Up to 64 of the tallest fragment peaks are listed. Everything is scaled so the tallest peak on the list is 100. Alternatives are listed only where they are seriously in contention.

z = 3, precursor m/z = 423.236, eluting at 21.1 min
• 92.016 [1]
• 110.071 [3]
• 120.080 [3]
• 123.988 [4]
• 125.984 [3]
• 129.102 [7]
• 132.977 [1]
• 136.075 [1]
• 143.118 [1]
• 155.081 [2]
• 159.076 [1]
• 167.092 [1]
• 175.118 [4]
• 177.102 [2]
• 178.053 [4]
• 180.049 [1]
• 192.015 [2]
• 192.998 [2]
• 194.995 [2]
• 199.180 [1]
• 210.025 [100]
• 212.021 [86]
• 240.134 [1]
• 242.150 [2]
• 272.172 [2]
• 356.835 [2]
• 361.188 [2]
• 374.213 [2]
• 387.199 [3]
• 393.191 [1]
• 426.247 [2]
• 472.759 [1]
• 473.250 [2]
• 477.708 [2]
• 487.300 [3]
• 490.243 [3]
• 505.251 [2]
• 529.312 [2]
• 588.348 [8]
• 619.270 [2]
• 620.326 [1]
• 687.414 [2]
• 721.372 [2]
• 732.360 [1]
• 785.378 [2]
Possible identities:
- KLQLTGHAM[Oxidation]PR (90%)
Chemical formula: C54H94N18O15S | Calculated mass: 1266.6867 Da | Intensity explained: 7% | Cleavages seen: 4 of 10 | From protein: Stromal interaction molecule 1 (Stim1, P70302) | Protein's organism: Mus musculus | Residues whose order the peaks leave open: K1-L4, T5-H7, A8-M9
What each peak is: imm. H = 110.071, y1 = 175.118, y2 = 272.172, y7^2+ = 393.191, y4-CH4SO = 426.247, y4 = 490.243, y9-NH3^2+ = 505.251, y6-CH4SO = 620.326, y7-CH4SO = 721.372, y7 = 785.378

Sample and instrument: In terms of species, the sample is from Mus musculus. The sample: material: keratinocytes; genotype: Cre-inducible TurboID-MAP3K1 transgenic. Protein cleavage by trypsin. Instrument: Orbitrap Eclipse, HCD.